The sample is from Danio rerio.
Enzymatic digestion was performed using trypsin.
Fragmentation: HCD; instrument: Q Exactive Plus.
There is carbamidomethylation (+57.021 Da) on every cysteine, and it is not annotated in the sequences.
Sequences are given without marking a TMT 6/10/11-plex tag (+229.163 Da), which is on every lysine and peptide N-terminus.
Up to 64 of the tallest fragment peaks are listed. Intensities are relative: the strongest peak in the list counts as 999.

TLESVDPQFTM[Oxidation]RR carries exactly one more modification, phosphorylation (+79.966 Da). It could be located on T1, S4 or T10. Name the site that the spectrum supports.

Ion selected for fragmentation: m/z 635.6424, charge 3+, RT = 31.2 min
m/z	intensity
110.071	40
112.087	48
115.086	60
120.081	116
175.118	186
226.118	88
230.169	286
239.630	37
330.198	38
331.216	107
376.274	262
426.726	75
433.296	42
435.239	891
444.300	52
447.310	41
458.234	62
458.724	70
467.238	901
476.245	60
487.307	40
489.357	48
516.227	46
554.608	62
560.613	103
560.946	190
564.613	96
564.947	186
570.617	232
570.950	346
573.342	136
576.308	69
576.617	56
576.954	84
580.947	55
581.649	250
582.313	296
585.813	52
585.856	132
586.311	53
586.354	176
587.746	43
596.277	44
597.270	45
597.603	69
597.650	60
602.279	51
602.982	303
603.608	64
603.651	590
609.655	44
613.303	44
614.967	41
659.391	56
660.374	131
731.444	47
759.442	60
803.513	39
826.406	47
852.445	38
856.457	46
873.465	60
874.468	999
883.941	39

So it is T10: TLESVDPQFT[Phospho]M[Oxidation]RR. The ions b4+ at 660.374, b5+ at 759.442 and b6+ at 874.468 fit T10 and not S4. The ion evidence from b3+ at 573.342, b4+ at 660.374 and b6+ at 874.468 matches a modified T10 and not a modification on T1.

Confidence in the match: 99%
Peak labels: b6+ at 874.468, y7-H3PO4++ at 467.238, parent-H3PO4+++ at 602.982, intact tag at 230.169, y1+ at 175.118, b3+ at 573.342, b4+ at 660.374, imm(F) at 120.081, b1+ at 331.216, b5+ at 759.442, b2+ at 444.300, imm(R-NH3) at 112.087, a5+ at 731.444, y7++ at 516.227, b6-H2O+ at 856.457, y3++ at 239.630